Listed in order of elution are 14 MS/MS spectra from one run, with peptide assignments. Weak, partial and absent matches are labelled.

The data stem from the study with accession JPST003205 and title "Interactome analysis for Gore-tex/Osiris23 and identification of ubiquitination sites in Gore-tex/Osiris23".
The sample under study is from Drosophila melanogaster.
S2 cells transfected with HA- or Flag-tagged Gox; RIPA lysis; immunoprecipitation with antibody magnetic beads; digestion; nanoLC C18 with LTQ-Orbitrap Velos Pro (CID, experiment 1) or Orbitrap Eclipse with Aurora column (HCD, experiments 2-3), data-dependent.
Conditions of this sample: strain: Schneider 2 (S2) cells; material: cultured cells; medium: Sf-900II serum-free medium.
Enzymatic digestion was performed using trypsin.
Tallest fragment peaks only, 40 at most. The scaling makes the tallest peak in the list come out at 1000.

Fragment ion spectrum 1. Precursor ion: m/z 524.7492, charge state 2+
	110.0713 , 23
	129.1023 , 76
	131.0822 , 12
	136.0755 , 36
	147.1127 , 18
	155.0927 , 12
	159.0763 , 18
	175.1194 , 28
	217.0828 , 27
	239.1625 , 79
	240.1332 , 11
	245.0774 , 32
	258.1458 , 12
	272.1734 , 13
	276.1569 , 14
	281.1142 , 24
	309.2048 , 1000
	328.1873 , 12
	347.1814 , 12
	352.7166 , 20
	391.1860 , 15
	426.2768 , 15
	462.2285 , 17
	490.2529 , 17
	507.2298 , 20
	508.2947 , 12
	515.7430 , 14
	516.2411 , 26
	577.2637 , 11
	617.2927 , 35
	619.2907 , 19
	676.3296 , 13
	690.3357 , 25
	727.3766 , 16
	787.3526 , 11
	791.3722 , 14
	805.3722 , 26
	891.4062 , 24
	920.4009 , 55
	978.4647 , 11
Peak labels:
175.1194,y1 +R
462.2285,y4 +EAS
577.2637,y5 +D
676.3296,y6 +V
805.3722,y7 +E
920.4009,y8 +D
787.3526,b7
515.7430,p-H2O++
516.2411,p-NH3++
Best match: KDEVDEASR
Certainty: 90%
PTMs: none | Molecular formula: C41H69N13O19 | Mass error: +0.6 ppm | Bonds covered: 7 of 8

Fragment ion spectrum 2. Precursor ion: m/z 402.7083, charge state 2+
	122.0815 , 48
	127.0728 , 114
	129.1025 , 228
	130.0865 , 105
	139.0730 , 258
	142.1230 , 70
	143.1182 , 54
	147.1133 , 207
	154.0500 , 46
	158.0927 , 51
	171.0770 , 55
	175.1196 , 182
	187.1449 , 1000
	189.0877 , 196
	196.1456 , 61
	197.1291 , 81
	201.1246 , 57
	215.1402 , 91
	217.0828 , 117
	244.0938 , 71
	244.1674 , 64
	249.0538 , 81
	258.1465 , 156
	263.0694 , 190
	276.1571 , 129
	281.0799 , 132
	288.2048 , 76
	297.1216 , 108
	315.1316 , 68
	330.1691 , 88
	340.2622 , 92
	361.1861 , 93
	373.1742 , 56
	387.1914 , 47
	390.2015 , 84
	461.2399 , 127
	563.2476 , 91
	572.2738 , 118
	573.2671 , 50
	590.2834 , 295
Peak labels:
147.1133,y1 +K
276.1571,y2 +E
390.2015,y3 +N
461.2399,y4 +A
590.2834,y5 +E
215.1402,b2 +TI
129.1025,y1-H2O
130.0865,y1-NH3
258.1465,y2-H2O
373.1742,y3-NH3
572.2738,y5-H2O
197.1291,b2-H2O
187.1449,a2
244.0938,internal NE
297.1216,internal EAN-H2O
315.1316,internal EAN
Best match: TIEANEK
Certainty: 99%
PTMs: none | Molecular formula: C33H57N9O14 | Mass error: -0.6 ppm | Bonds covered: 5 of 6

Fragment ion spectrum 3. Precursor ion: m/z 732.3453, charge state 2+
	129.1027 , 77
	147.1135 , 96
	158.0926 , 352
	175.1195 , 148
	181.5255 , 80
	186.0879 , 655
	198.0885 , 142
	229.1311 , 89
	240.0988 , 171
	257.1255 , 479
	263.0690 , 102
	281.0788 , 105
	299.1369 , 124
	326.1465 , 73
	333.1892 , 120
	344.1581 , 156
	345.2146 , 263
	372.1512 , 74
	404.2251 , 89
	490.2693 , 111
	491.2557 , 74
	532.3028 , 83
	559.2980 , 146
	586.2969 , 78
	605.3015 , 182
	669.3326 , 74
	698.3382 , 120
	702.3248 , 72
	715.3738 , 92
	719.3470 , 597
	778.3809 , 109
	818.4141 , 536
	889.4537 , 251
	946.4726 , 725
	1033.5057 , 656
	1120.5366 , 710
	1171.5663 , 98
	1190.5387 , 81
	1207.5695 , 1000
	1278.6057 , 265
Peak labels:
175.1195,y1 +R
333.1892,y3 +SA
404.2251,y4 +A
491.2557,y5 +S
605.3015,y6 +N
719.3470,y7 +N
818.4141,y8 +V
889.4537,y9 +A
946.4726,y10 +G
1033.5057,y11 +S
1120.5366,y12 +S
1207.5695,y13 +S
1278.6057,y14 +A
186.0879,b2 +NA
257.1255,b3 +A
344.1581,b4 +S
702.3248,y7-NH3
1190.5387,y13-NH3
240.0988,b3-NH3
326.1465,b4-H2O
158.0926,a2
229.1311,a3
Best match: NAASSSGAVNNSASAR
Certainty: 99%
PTMs: none | Molecular formula: C55H94N22O25 | Mass error: +0.0 ppm | Bonds covered: 13 of 15

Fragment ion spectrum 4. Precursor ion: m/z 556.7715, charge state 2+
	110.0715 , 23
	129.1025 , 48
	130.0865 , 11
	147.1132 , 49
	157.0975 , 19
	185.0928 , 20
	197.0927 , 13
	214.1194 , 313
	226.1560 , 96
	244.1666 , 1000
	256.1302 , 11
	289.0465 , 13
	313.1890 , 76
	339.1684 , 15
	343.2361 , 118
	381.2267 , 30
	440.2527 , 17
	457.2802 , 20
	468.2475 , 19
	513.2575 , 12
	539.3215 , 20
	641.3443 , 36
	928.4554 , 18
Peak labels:
147.1132,y1 +K
381.2267,y3 +PH
641.3443,y5 +PY
928.4554,y8 +ATD
513.2575,y9++ +P
185.0928,b2 +SP
256.1302,b3 +A
129.1025,y1-H2O
130.0865,y1-NH3
339.1684,b4-H2O
157.0975,a2
110.0715,H immonium
Best match: SPATDPYPHK
Certainty: 85%
Runners-up: something unlisted (prob. 15%)
PTMs: none | Molecular formula: C50H73N13O16 | Mass error: -1.2 ppm | Bonds covered: 6 of 9

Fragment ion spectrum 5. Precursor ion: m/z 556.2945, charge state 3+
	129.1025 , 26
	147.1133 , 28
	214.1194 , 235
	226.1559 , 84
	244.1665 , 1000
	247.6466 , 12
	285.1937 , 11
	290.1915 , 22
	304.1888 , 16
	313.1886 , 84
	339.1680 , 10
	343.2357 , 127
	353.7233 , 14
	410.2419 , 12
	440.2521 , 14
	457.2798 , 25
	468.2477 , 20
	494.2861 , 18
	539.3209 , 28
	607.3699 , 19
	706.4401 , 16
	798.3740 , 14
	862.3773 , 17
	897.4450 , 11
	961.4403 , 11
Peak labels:
147.1133,y1 +K
862.3773,y7
961.4403,y8 +V
494.2861,b4
247.6466,b4++
607.3699,b5 +I
304.1888,b5++
706.4401,b6 +V
353.7233,b6++
129.1025,y1-H2O
798.3740,y7-CH4SO
897.4450,y8-CH4SO
Best match: RVHTIVVSM(ox)QHSEK
Certainty: 90%
PTMs: oxidation on M9 | Molecular formula: C70H119N23O22S | Mass error: -0.2 ppm | Bonds covered: 5 of 13

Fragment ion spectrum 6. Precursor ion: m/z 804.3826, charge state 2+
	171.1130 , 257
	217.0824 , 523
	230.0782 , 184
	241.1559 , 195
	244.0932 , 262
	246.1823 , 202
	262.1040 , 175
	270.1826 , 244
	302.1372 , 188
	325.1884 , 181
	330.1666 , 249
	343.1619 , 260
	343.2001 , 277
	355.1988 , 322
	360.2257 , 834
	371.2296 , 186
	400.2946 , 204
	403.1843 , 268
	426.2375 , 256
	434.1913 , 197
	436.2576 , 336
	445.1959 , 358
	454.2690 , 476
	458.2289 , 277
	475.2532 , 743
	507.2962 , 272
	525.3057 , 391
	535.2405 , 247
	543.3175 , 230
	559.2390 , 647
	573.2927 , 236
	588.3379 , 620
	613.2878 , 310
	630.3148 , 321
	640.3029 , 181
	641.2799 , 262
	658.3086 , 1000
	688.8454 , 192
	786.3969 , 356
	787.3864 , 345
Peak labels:
246.1823,y2 +VK
217.0824,b2 +SE
330.1666,b3 +L
458.2289,b4 +Q
343.2001,y3-H2O
Best match: SELQEFNQAAEDVK
Certainty: 90%
PTMs: none | Molecular formula: C68H106N18O27 | Mass error: +2.0 ppm | Bonds covered: 4 of 13

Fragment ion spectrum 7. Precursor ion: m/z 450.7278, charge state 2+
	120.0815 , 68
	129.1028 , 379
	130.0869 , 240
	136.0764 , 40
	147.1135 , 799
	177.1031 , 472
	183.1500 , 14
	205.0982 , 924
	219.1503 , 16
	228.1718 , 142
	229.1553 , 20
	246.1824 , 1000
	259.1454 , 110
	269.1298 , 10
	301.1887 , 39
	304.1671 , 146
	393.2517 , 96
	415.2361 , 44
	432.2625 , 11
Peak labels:
147.1135,y1 +K
129.1028,y1-H2O
130.0869,y1-NH3
136.0764,Y immonium
Best match: KSYLDM(ox)K
Certainty: 60%
Runners-up: something unlisted (prob. 40%)

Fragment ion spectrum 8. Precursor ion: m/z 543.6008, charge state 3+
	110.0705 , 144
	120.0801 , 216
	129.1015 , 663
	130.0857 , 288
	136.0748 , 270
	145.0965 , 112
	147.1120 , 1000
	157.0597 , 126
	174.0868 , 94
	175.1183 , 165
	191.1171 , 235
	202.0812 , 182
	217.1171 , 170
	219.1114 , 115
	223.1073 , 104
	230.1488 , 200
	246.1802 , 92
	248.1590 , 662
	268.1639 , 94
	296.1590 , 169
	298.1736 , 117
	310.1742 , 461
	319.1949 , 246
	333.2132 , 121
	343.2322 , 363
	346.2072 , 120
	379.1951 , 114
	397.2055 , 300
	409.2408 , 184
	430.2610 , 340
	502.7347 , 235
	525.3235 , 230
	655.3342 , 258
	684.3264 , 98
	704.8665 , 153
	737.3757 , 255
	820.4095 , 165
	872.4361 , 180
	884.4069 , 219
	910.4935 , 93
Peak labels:
147.1120,y1 +K
346.2072,y3 +AQ
872.4361,y8
129.1015,y1-H2O
130.0857,y1-NH3
379.1951,y7-H2O++
Best match: NNDQATLPDNTVAQK
Certainty: 60%
Runners-up: something unlisted (prob. 40%)

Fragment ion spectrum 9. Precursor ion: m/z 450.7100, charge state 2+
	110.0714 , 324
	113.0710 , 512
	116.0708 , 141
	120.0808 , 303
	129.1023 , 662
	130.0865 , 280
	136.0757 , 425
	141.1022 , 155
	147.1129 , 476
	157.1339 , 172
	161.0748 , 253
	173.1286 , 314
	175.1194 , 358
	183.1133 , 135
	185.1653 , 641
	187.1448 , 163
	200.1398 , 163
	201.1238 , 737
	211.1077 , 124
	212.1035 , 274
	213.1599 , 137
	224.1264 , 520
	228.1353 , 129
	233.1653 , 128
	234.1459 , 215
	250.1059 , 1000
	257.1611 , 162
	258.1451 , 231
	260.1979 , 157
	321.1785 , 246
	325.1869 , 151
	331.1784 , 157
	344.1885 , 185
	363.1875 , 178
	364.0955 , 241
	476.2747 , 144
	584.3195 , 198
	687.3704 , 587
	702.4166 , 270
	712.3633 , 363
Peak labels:
147.1129,y1 +K
234.1459,y2 +S
321.1785,y3 +S
712.3633,y6 +DYL
129.1023,y1-H2O
130.0865,y1-NH3
161.0748,a2
136.0757,Y immonium
Best match: GMDYLSSK
Certainty: 95%
PTMs: none | Molecular formula: C38H61N9O14S | Mass error: -0.5 ppm | Bonds covered: 4 of 7

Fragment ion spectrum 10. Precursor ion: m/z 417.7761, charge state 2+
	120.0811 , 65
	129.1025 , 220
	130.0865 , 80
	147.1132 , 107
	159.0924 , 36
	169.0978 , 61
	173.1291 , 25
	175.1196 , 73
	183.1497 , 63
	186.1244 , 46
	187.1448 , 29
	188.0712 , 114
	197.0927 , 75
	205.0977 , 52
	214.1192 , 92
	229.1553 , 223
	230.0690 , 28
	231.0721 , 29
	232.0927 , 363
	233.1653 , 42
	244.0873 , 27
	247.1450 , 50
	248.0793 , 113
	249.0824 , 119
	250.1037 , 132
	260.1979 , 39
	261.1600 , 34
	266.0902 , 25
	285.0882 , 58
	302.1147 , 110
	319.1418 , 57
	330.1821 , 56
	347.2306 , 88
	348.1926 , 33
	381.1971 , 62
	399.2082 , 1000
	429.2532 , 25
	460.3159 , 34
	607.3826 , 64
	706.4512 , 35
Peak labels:
147.1132,y1 +K
260.1979,y2 +I
347.2306,y3 +S
460.3159,y4 +I
607.3826,y5 +F
706.4512,y6 +V
129.1025,y1-H2O
130.0865,y1-NH3
120.0811,F immonium
Best match: KVFISIK
Certainty: 90%
PTMs: none | Molecular formula: C41H71N9O9 | Mass error: +0.2 ppm | Bonds covered: 6 of 6

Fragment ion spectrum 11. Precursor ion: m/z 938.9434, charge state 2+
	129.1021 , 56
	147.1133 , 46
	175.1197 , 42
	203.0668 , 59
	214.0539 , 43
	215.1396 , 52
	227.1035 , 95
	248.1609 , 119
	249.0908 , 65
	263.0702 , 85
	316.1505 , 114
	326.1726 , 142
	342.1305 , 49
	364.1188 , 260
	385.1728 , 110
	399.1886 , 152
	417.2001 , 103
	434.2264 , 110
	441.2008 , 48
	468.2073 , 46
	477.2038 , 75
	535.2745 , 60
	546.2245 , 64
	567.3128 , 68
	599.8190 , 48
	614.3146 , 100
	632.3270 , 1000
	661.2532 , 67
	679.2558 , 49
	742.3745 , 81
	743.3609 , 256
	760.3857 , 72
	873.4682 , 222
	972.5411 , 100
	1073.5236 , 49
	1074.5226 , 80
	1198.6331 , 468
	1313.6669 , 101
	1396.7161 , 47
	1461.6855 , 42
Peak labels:
147.1133,y1 +K
248.1609,y2 +T
434.2264,y4 +GE
535.2745,y5 +T
632.3270,y6 +P
760.3857,y7 +Q
873.4682,y8 +L
972.5411,y9 +V
1198.6331,y11 +PE
599.8190,y11++
1313.6669,y12 +D
203.0668,b2 +SD
316.1505,b3 +L
417.2001,b4 +T
679.2558,b6 +M(ox)D
129.1021,y1-H2O
614.3146,y6-H2O
742.3745,y7-H2O
743.3609,y7-NH3
399.1886,b4-H2O
546.2245,b5-H2O
661.2532,b6-H2O
215.1396,internal LT
227.1035,internal PE
249.0908,internal TM(ox)
263.0702,internal M(ox)D
326.1726,internal PEV
342.1305,internal DPE
364.1188,internal TM(ox)D
385.1728,internal PTGE
441.2008,internal DPEV
477.2038,internal DLTM(ox)
567.3128,internal PEVLQ
Best match: SDLTM(ox)DPEVLQPTGETK
Certainty: 99%
PTMs: oxidation on M5 | Molecular formula: C78H129N19O32S | Mass error: -2.6 ppm | Bonds covered: 13 of 16

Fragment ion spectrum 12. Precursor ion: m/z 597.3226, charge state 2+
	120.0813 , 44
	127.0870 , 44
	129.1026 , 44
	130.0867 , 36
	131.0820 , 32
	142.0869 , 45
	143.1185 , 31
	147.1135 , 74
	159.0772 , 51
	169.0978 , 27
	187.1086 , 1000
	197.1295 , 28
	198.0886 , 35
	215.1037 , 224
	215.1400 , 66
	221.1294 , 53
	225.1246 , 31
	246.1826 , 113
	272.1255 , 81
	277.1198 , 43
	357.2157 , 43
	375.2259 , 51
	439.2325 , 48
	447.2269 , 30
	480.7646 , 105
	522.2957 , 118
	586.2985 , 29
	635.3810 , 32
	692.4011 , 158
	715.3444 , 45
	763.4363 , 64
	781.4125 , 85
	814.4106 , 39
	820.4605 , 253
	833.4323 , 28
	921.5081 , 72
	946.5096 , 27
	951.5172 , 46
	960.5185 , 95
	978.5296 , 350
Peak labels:
147.1135,y1 +K
246.1826,y2 +V
781.4125,y7
951.5172,y9 +GI
129.1026,y1-H2O
130.0867,y1-NH3
439.2325,y8-NH3++
225.1246,b2-H2O
215.1400,a2
120.0813,F immonium
Best match: ELGITESFAVK
Certainty: 90%
PTMs: none | Molecular formula: C54H88N12O18 | Mass error: -2.8 ppm | Bonds covered: 4 of 10

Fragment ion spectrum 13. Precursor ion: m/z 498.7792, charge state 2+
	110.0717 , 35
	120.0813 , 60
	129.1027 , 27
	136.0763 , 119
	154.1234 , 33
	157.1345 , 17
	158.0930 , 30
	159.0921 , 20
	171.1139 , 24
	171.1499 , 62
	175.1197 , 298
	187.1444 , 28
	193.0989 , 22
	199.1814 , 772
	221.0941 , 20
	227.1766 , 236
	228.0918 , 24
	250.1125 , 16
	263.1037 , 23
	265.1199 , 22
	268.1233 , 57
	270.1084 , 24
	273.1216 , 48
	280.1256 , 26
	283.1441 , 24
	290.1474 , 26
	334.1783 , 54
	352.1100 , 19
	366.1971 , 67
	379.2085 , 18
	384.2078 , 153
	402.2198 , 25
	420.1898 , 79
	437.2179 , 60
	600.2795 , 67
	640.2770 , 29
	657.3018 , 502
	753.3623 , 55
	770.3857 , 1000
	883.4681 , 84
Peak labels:
175.1197,y1 +R
290.1474,y2 +D
437.2179,y3 +F
600.2795,y4 +Y
657.3018,y5 +G
770.3857,y6 +L
883.4681,y7 +I
227.1766,b2 +LI
158.0930,y1-NH3
273.1216,y2-NH3
420.1898,y3-NH3
640.2770,y5-NH3
753.3623,y6-NH3
199.1814,a2
171.1139,internal LG
193.0989,internal GY-CO
221.0941,internal GY
263.1037,internal FD
334.1783,internal LGY
120.0813,F immonium
136.0763,Y immonium
Best match: LILGYFDR
Certainty: 99%
PTMs: none | Molecular formula: C48H73N11O12 | Mass error: -0.2 ppm | Bonds covered: 7 of 7

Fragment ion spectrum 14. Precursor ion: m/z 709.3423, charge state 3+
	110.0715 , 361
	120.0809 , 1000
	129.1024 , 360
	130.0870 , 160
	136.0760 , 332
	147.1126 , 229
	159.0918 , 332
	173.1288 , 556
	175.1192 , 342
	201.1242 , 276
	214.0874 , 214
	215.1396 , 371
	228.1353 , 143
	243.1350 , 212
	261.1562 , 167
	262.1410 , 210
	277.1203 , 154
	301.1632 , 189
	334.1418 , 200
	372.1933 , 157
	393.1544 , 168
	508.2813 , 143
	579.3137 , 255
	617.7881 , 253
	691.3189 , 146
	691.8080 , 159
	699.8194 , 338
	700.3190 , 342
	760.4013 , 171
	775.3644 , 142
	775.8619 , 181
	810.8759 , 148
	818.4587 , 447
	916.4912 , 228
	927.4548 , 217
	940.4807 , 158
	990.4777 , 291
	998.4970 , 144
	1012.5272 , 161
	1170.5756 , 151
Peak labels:
147.1126,y1 +K
261.1562,y2 +N
990.4777,y9
617.7881,y11++ +PM(ox)
129.1024,y1-H2O
130.0870,y1-NH3
691.3189,b6-NH3
120.0809,F immonium
Best match: FM(ox)VQSVLAPM(ox)DADLSDLNK
Certainty: 60%
Runners-up: something unlisted (prob. 40%)